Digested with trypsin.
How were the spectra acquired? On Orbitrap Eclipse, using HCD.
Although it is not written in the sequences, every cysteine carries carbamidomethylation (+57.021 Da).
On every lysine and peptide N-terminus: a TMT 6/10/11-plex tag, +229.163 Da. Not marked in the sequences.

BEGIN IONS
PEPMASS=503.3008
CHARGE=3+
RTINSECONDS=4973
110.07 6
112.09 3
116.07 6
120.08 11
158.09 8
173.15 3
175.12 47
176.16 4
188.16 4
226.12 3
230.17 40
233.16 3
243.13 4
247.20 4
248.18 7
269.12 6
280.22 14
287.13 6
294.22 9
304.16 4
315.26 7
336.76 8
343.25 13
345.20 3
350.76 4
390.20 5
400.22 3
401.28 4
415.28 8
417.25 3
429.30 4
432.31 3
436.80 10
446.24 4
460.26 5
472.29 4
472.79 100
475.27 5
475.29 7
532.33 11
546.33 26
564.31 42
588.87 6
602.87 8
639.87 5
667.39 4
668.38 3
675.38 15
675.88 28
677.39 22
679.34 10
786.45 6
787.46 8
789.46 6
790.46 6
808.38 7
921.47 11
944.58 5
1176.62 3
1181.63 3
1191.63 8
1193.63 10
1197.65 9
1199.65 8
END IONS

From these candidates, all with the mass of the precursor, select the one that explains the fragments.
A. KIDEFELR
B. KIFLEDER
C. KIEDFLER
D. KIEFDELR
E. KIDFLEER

KIEDFLER, candidate C. Ion matches (b and y): 11 for A, 8 for B, 15 for C, 10 for D and 8 for E.

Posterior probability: 99%
Assignments:
imm R-NH3	112.09
imm F	120.08
y1-NH3	158.09
y1	175.12
tag ion	230.17
internal IE	243.13
y2-NH3	287.13
b1^2+	294.22
y2	304.16
b2^2+	350.76
internal FLE	390.20
y3-NH3	400.22
b3^2+	415.28
y3	417.25
b4^2+	472.79
b5^2+	546.33
y4	564.31
b6^2+	602.87
b7^2+	667.39
y5	679.34
y6	808.38
y7	921.47
b4	944.58